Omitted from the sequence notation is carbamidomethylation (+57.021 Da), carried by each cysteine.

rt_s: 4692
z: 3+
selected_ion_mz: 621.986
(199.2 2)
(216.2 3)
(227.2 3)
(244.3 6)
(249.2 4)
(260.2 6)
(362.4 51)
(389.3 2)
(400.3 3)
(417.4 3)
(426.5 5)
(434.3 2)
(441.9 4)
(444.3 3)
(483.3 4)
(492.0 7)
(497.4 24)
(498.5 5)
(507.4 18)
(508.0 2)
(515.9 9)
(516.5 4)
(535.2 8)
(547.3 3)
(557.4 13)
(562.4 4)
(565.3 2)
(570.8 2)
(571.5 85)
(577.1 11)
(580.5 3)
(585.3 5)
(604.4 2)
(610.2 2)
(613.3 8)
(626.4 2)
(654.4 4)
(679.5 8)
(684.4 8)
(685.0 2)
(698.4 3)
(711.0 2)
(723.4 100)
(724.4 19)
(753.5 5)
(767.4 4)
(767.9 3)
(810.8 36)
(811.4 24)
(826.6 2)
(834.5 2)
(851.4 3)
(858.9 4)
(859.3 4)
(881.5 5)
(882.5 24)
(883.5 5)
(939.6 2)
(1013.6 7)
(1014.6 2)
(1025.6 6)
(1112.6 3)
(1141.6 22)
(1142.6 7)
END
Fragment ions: [(400.3, "y4"), (497.4, "y5"), (249.2, "y5++"), (626.4, "y6"), (723.4, "y7"), (362.4, "y7++"), (851.4, "y8"), (492.0, "y9++"), (444.3, "b4"), (557.4, "b5"), (753.5, "b7"), (882.5, "b8"), (441.9, "b8++"), (1013.6, "b9"), (507.4, "b9++"), (1141.6, "b10"), (571.5, "b10++"), (684.4, "b12++"), (834.5, "y8-NH3"), (498.5, "y5 13C"), (724.4, "y7 13C"), (883.5, "b8 13C"), (1014.6, "b9 13C"), (1142.6, "b10 13C")]
Best match: SDLKLPVEMQPEPPGAR
P(correct): 99%
PTMs: none
Matched intensity: 66%
Cleavages seen: 9 of 16
Source protein: Translation initiation factor 5A C-terminal domain-containing protein (AB1Y20_016830, A0AB34IC86)
Observed mass: 1862.936 Da
Residues whose order the peaks leave open: S1-K4, P6-V7, P14-R17

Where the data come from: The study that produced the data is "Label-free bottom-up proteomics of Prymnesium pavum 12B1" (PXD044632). The biological material was derived from Prymnesium parvum. Experimental condition: strain: 12B1; material: lyophilized cell pellet; extract: tryptic peptides (urea/SDS lysate). Enzyme used for proteolysis: trypsin. The measurements used Orbitrap Fusion as the mass spectrometer and CID for fragmentation. Expect fragment mass errors of up to 0.5 m/z.